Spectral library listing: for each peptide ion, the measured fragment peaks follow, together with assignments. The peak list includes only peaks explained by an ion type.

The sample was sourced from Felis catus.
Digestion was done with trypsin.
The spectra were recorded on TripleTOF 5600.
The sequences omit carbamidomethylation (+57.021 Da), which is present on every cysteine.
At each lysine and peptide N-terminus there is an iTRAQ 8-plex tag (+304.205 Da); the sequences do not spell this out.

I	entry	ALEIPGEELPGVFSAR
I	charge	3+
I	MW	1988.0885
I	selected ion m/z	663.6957
155.082  31 internal PG
158.093  8 y1-NH3+
175.119  27 y1+
229.126  6 y2-NH3+
254.150  17 internal PGV
305.211  13 cleaved tag
316.113  6 internal GEE
376.247  43 b1+
413.164  20 internal PGEE
461.334  6 a2+
480.255  9 y4+
489.335  18 b2+
590.374  12 a3+
618.372  100 b3+
636.345  11 y6+
731.457  52 b4+
733.395  92 y7+
846.467  8 y8+
975.526  6 y9+
1143.606  8 b8+
1258.635  8 y12+
Reliability: 0.99

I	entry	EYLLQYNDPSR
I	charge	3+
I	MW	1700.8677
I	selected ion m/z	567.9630
112.087  4 imm. R-NH3
136.076  37 imm. Y
157.098  5 internal PS-CO
158.093  6 y1-NH3+
175.119  29 y1+
185.091  5 internal PS
227.176  4 internal LL
242.150  4 internal LQ
245.126  6 y2-NH3+
305.212  6 cleaved tag
341.194  7 y3-H2O+
342.178  14 y3-NH3+
359.203  100 y3+
406.257  7 a1+
434.251  79 b1+
571.243  4 y5-NH3+
588.276  9 y5+
597.314  81 b2+
682.404  10 a3+
710.399  47 b3+
751.338  13 y6+
862.366  5 y7-NH3+
879.386  14 y7+
Reliability: 0.99

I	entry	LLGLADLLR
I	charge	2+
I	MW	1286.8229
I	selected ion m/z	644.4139
158.091  7 y1-NH3+
175.119  38 y1+
271.181  8 y2-NH3+
300.155  8 internal LAD
305.211  19 cleaved tag
390.299  14 a1+
401.288  61 y3+
418.293  100 b1+
503.373  6 a2+
516.310  6 y4+
531.375  48 b2+
587.346  7 y5+
588.406  6 b3+
701.475  5 b4+
757.444  50 y7+
870.546  61 y8+
887.563  17 b6+
Reliability: 0.99

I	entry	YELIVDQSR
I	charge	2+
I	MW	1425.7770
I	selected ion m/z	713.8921
136.076  8 imm. Y
158.092  4 y1-NH3+
175.120  22 y1+
305.211  7 cleaved tag
390.208  31 y3+
440.280  5 a1+
468.280  10 b1+
569.332  4 a2+
597.318  6 b2+
604.299  8 y5+
717.386  4 y6+
823.494  4 b4+
830.464  7 y7+
959.501  7 y8+
1037.576  7 b6+
1426.782  100 parent+
Reliability: 0.99